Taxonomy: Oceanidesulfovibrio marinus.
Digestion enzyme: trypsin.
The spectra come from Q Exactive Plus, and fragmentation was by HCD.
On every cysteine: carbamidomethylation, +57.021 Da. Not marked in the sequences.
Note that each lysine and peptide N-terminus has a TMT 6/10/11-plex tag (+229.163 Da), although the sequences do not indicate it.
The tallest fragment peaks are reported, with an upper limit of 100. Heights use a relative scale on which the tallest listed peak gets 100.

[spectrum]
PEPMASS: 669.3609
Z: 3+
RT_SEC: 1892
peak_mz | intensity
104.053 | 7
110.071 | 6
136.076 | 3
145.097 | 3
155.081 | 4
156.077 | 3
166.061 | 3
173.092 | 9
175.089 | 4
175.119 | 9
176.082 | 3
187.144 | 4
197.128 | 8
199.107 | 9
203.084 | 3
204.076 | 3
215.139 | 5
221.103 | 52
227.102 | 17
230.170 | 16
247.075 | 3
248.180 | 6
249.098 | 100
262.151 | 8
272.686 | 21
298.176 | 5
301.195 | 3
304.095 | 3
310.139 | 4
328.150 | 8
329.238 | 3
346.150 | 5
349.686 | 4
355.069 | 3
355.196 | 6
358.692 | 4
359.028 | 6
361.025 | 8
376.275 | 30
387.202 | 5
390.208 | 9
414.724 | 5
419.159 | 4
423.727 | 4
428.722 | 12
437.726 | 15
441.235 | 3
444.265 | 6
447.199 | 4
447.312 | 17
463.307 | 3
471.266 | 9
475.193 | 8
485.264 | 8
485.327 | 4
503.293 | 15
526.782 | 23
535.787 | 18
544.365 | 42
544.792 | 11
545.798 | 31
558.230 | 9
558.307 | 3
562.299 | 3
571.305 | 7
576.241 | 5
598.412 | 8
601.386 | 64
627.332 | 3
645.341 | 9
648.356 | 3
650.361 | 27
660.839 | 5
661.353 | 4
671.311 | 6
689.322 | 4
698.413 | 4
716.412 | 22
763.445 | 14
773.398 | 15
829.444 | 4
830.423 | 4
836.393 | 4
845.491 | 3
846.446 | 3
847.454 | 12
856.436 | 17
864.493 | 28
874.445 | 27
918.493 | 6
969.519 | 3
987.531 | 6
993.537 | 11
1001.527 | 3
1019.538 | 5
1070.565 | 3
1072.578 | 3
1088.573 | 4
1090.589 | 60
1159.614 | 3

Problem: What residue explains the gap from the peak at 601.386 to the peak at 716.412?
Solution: Observed difference: 115.026. Matching residue: aspartate (D). Residue mass: 115.027.

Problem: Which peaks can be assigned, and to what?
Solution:
mz,ion
104.053,imm. M
230.170,whole tag
272.686,y3(2+)
301.195,y4(2+)
304.095,internal MDG
329.238,b1
376.275,y1
419.159,internal TAMD
444.265,b2
447.312,y2
544.365,y3
558.307,b3
601.386,y4
627.332,b4-H2O
645.341,b4
716.412,y5
773.398,b6
829.444,y6-H2O
830.423,y6-NH3
846.446,a7
847.454,y6
856.436,b7-H2O
874.445,b7
918.493,y7
969.519,b8-H2O
987.531,b8
1001.527,y8-H2O
1019.538,y8
1070.565,b9-H2O
1088.573,b9
1159.614,b10

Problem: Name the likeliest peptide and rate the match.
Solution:
#1 VDNSAGTITAMDGPAK (prob. 0.99)